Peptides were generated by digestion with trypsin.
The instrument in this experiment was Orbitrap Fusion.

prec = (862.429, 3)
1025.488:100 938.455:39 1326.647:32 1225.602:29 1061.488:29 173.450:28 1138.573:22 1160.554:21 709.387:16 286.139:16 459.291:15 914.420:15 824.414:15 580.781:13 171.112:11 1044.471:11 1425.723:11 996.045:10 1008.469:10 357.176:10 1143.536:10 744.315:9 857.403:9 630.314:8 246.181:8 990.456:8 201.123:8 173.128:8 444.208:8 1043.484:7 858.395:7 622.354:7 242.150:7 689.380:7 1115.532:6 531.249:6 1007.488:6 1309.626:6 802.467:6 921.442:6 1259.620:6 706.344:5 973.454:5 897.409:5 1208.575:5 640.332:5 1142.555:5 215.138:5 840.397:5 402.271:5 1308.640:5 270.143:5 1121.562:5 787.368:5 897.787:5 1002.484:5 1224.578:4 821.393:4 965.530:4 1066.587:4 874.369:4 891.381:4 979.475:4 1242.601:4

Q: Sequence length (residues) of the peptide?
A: Number of residues: 26.

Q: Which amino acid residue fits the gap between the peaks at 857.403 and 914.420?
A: Difference 57.017, in line with glycine (G) (residue mass 57.021).

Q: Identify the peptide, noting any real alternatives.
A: AVDASGNELGFVVTSLSNDSYGGVVK (99%)

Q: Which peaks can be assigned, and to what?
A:
171.112,b2
173.128,y3(2+)
201.123,internal-VT
246.181,y2
286.139,b3
357.176,b4
402.271,y4
444.208,b5
459.291,y5
622.354,y6
709.387,y7
744.315,b8
824.414,y8
857.403,b9
914.420,b10
938.455,y9
1008.469,y10-NH3
1025.488,y10
1043.484,b11-H2O
1044.471,b11-NH3
1061.488,b11
1138.573,y11
1142.555,b12-H2O
1143.536,b12-NH3
1160.554,b12
1208.575,y12-NH3
1225.602,y12
1242.601,b13-NH3
1259.620,b13
1308.640,y13-H2O
1309.626,y13-NH3
1326.647,y13
1425.723,y14

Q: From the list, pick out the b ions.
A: b2, b3, b4, b5, b8, b9, b10, b11, b12 and b13.

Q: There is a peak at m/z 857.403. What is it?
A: m/z: 857.403 | Ion: b9 | Description: the first 9 residues (AVDASGNEL), charge 1+

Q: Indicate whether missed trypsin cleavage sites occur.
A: No, none.